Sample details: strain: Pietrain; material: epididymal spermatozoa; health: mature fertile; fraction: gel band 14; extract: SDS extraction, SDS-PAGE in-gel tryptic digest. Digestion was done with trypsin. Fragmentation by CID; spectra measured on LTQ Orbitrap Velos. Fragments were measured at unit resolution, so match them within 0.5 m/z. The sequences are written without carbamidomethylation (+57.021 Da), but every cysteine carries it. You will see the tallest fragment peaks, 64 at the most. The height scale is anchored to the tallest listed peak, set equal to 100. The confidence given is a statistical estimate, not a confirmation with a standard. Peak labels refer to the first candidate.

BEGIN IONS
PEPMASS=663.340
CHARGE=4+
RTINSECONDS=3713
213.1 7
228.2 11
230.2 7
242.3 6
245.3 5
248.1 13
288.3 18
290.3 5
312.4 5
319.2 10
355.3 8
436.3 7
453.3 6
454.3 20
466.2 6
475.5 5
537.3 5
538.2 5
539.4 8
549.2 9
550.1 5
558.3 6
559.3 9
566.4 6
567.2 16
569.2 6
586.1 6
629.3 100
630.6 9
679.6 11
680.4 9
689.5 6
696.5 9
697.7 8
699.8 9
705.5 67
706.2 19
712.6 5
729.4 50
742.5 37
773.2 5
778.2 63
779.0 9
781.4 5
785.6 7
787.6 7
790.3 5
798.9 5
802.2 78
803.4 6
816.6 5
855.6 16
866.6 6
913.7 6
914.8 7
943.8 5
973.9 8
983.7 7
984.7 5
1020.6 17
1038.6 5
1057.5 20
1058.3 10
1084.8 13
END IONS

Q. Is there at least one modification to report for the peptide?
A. None.

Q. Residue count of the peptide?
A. A total of 25 residues.

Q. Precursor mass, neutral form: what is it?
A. 2649.331 Da, which is the difference m/z − 1.00728 multiplied by 4.

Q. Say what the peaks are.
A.
705.5 → b7 or y20(3+)
778.2 → y22(3+)
729.4 → y21(3+)
1057.5 → y20(2+)
1020.6 → b10
248.1 → b2
319.2 → b3
973.9 → y18(2+)
785.6 → y7-NH3
230.2 → b2-H2O
466.2 → b4
689.5 → y6
866.6 → y16(2+)
537.3 → b5
475.5 → y4

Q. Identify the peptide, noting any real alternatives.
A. {"SCAFAPADVTSEKDVQAALTLAKEK": "confident"}

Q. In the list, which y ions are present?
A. y4, y6, y16, y18, y20, y21 and y22.

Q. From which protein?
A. 3-hydroxyacyl-CoA dehydrogenase type-2 (HSD17B10, A0A8D1WB63), residues 89 to 113.

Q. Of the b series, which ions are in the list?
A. b2, b3, b4, b5 and b10.